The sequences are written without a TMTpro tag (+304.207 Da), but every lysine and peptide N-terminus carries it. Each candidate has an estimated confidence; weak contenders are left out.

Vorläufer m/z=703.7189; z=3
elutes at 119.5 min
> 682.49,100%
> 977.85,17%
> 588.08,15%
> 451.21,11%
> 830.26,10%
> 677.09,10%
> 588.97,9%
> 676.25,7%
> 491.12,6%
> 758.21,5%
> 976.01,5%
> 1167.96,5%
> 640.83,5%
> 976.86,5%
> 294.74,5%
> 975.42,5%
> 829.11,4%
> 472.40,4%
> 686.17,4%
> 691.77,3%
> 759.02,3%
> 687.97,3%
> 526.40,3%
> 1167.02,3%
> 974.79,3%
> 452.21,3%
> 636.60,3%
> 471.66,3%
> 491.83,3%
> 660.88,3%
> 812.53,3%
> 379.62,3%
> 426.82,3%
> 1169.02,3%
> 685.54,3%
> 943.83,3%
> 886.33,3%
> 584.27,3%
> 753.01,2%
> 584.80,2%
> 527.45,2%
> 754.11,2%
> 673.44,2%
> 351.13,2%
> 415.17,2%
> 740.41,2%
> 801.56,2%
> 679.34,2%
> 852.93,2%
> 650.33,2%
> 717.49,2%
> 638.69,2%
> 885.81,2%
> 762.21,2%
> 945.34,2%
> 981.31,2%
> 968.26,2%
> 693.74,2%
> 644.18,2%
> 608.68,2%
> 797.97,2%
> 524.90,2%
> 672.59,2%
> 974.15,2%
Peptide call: TAM[+15.9949]EVEADIAGIHK [0.99]
Modifications: oxidation on M3; Monoisotopic mass: 2108.1433 Da; Precursor mass error: -4.0 ppm; Share of listed intensity explained: 17%; Backbone bonds with an ion: 5 of 13; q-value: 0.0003; Neutral mass: 2108.135 Da; Order taken from the database: T1-E4, V5-E6, A7-A10, G11-I12
Peaks accounted for:
ion	m/z
y1	451.21
y1+i	452.21
y2	588.08
b10²⁺	676.25
b4	753.01
y4	758.21
y4+i	759.02
b13²⁺	830.26
b6	981.31

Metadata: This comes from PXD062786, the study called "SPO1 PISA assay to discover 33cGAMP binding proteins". Derived from Bacillus phage SPO1. The proteins had been digested by trypsin. Peptides were fragmented with CID and the spectra were recorded on Orbitrap Eclipse. Low-resolution MS/MS; allow 0.5 m/z on fragment masses.